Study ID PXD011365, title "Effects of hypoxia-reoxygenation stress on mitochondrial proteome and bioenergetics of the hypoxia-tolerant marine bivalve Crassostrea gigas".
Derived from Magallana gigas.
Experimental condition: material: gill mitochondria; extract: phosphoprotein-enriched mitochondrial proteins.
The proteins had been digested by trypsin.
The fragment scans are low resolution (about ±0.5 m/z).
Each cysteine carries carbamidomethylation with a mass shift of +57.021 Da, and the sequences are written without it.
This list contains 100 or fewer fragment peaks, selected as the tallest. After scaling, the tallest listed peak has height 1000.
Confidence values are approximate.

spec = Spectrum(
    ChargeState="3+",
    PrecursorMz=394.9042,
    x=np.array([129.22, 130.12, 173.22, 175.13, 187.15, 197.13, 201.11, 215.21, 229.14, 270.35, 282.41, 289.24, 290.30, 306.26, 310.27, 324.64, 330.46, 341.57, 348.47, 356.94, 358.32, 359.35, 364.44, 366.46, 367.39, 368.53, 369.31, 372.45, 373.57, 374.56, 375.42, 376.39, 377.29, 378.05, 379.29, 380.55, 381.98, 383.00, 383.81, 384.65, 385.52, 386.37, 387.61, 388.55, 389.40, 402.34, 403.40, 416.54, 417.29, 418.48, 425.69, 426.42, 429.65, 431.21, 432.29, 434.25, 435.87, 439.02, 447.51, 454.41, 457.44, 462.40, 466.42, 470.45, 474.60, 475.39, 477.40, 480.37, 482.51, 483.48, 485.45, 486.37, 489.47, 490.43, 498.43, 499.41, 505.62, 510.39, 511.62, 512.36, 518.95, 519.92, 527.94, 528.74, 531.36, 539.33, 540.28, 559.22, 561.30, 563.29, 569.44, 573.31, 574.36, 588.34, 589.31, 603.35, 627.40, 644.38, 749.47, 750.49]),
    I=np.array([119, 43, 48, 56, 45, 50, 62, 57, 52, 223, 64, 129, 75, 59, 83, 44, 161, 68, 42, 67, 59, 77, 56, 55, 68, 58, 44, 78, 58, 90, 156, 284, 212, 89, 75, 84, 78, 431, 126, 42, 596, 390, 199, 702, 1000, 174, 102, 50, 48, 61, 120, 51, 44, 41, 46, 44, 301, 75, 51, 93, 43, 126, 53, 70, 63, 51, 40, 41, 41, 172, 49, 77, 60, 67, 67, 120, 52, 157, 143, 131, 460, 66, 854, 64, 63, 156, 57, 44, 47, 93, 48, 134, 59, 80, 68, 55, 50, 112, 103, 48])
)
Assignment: KGFTPLHIAAK [0.99]
Elemental formula: C56H91N15O13
Calculated monoisotopic mass: 1181.6921 Da
Mass error: -1.1 ppm
Intensity explained: 25%
Protein: Ankyrin-2 (CGI_10019530, K1Q086)
Species: Magallana gigas
Measured neutral mass: 1181.691 Da
Order not fixed by the main ion series: none
Fragment matches: y1-H2O at 129.22, y5++ at 270.35, y3 at 289.24, y7++ at 375.42, y4 at 402.34, y8++ at 425.69, b4 at 434.25, b9++ at 483.48, y9++ at 499.41, b10++ at 518.95, y10++ at 527.94, b5 at 531.36, y5 at 539.33, y5 iso1 at 540.28, b6 at 644.38, y7 at 749.47, y7 iso1 at 750.49